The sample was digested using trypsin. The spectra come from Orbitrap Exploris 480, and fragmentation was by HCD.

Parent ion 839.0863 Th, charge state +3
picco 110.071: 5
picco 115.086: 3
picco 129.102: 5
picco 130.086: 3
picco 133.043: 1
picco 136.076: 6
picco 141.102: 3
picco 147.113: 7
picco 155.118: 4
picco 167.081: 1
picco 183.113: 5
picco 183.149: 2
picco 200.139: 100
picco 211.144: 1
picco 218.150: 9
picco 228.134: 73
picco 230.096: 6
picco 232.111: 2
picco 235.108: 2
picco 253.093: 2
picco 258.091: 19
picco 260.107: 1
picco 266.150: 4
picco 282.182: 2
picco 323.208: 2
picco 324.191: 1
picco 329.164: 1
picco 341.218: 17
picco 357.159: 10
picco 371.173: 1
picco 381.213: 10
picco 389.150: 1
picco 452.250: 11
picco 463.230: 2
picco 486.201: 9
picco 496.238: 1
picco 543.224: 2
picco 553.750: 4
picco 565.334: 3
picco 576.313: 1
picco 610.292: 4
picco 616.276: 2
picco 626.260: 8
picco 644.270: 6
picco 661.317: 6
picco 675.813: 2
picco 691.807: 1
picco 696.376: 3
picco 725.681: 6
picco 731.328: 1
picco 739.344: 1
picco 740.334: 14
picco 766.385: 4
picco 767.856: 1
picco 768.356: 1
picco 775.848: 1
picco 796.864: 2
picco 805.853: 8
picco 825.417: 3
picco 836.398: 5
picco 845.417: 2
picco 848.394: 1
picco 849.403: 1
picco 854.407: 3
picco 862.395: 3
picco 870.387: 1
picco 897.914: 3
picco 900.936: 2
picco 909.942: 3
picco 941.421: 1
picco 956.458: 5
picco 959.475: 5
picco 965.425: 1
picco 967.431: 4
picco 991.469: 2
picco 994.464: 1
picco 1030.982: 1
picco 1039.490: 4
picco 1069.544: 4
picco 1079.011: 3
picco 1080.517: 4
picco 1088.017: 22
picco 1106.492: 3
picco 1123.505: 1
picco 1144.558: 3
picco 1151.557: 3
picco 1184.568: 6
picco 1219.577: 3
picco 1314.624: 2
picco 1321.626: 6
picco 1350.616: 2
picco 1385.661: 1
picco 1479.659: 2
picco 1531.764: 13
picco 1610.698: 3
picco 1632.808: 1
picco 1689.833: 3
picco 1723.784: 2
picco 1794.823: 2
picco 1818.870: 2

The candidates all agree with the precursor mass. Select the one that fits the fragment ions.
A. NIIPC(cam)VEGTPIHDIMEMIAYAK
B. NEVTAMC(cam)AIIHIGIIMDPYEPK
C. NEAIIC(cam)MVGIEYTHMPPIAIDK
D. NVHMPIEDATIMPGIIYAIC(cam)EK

Candidate A.

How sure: 99%
Assignments: y1 = 147.113, y2 = 218.150, y3 = 381.213, y4 = 452.250, y5 = 565.334, y6 = 696.376, y7 = 825.417, y8 = 956.458, y9 = 1069.544, y10 = 1184.568, y11 = 1321.626, y11^2+ = 661.317, y13 = 1531.764, y13^2+ = 766.385, y14 = 1632.808, y15 = 1689.833, y15^2+ = 845.417, y16 = 1818.870, y16^2+ = 909.942, y17^2+ = 959.475, y18^2+ = 1039.490, y19^2+ = 1088.017, y19^3+ = 725.681, y20^2+ = 1144.558, b2 = 228.134, b3 = 341.218, y1-18 = 129.102, y1-17 = 130.086, y16-18^2+ = 900.936, y18-17^2+ = 1030.982, y19-18^2+ = 1079.011, b3-18 = 323.208, b3-17 = 324.191, a2 = 200.139, int. IP-28 = 183.149, int. IP = 211.144, int. PC(cam)-28 = 230.096, int. C(cam)V-28 = 232.111, int. AY = 235.108, int. HD = 253.093, int. PC(cam) = 258.091, int. C(cam)V = 260.107, int. PC(cam)V = 357.159, int. IPC(cam) = 371.173, int. C(cam)VE = 389.150, int. PIHD = 463.230, int. PC(cam)VE = 486.201, int. PC(cam)VEG = 543.224, int. PIHDI = 576.313, int. PC(cam)VEGT = 644.270, imm(H) = 110.071, imm(C(cam)) = 133.043, imm(Y) = 136.076